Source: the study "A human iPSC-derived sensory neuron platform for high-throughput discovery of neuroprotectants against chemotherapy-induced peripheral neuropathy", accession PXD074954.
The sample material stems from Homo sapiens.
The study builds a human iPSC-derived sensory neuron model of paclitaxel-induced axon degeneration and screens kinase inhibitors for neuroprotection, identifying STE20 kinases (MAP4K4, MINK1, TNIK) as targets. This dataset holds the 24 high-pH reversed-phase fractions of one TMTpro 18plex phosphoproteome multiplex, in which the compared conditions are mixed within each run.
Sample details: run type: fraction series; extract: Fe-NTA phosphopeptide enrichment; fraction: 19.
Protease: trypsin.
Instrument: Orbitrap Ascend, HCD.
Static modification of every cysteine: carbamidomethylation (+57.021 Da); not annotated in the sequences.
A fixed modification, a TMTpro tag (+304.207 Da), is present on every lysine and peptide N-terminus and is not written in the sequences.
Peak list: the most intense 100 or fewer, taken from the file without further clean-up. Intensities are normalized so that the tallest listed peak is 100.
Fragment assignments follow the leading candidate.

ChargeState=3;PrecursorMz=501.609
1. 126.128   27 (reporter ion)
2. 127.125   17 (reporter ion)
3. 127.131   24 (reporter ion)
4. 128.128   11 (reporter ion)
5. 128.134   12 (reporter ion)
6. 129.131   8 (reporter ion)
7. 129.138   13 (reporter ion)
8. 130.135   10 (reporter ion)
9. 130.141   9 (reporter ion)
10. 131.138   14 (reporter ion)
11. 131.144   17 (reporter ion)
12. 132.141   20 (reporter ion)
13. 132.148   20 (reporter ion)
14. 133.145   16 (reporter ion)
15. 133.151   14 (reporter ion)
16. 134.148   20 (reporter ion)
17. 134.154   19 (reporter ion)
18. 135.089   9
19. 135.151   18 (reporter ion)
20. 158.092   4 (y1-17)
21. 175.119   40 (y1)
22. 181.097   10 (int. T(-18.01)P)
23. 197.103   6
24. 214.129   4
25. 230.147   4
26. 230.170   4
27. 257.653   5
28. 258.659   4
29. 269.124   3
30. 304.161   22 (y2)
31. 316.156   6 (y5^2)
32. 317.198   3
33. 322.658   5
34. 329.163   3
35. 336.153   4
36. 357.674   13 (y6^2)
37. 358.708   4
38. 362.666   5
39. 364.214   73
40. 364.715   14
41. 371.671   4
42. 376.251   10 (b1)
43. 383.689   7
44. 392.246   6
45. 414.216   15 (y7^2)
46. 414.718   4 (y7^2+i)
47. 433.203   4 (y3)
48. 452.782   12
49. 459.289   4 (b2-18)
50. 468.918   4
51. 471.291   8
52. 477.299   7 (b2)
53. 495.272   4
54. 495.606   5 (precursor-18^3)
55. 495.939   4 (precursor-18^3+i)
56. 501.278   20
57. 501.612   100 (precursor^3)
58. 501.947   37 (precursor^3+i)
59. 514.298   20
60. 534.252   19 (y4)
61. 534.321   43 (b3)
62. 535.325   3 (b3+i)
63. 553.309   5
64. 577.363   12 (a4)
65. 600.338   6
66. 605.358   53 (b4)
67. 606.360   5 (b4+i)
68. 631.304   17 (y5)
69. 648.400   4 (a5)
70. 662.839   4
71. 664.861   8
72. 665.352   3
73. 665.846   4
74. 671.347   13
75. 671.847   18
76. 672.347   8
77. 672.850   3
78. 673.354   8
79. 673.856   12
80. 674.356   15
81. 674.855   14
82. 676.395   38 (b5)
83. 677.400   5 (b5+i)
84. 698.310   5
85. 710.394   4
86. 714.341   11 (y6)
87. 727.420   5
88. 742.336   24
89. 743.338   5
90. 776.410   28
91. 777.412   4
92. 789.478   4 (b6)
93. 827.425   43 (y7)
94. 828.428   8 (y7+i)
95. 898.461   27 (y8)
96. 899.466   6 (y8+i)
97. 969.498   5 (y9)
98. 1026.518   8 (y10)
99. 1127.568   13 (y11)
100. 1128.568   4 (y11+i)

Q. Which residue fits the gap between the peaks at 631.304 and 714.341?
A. The residue matching the gap of 83.037 is threonine (T) with dehydration, residue mass 83.037.

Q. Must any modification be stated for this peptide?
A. Yes, the peptide bears dehydration on T7.

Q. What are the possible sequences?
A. ATGAALT(-18.01)PTEER
Posterior probability: 0.90

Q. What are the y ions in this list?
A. y1, y2, y3, y4, y5, y6, y7, y8, y9, y10 and y11.

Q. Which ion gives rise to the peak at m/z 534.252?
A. What appears at m/z 534.252 is y4, namely the last 4 residues (TEER), charge 1+.

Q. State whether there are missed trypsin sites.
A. Missed cleavages: none.